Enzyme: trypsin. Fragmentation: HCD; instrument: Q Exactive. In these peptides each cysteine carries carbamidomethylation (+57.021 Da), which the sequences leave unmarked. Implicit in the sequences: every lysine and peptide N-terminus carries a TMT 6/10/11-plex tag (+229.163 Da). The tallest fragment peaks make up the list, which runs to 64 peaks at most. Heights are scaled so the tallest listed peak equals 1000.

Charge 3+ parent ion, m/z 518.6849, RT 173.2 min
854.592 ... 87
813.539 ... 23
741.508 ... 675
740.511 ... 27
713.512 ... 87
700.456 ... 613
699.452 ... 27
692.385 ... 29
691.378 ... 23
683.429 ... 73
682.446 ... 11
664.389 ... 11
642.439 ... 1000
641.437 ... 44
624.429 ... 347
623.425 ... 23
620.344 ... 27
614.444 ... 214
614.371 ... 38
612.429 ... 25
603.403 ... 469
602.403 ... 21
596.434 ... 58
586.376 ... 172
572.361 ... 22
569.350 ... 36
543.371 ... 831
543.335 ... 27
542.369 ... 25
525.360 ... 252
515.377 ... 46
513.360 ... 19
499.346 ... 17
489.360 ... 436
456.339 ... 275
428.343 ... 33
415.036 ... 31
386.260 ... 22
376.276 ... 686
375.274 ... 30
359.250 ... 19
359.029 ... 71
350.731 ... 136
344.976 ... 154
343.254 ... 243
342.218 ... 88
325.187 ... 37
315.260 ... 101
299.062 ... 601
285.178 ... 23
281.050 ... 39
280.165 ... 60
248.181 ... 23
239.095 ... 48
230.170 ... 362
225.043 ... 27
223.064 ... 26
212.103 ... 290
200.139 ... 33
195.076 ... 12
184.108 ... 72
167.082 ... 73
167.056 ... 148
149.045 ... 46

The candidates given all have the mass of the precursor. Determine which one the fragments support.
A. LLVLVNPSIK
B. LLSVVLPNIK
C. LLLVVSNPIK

It is B, LLSVVLPNIK. Matching b and y ions: 4 for A, 12 for B and 7 for C.

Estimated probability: 99%
Peak identities: {"184.108": "internal PN-CO", "212.103": "internal PN", "230.170": "cleaved tag", "315.260": "a1", "325.187": "internal LPN", "342.218": "y4-NH3 2+", "343.254": "b1", "350.731": "y4 2+", "359.250": "y1-NH3", "376.276": "y1", "428.343": "a2", "456.339": "b2", "489.360": "y2", "515.377": "a3", "525.360": "b3-H2O", "543.371": "b3", "586.376": "y3-NH3", "603.403": "y3", "614.444": "a4", "624.429": "b4-H2O", "642.439": "b4", "682.446": "y4-H2O", "683.429": "y4-NH3", "700.456": "y4", "713.512": "a5", "741.508": "b5", "813.539": "y5", "854.592": "b6"}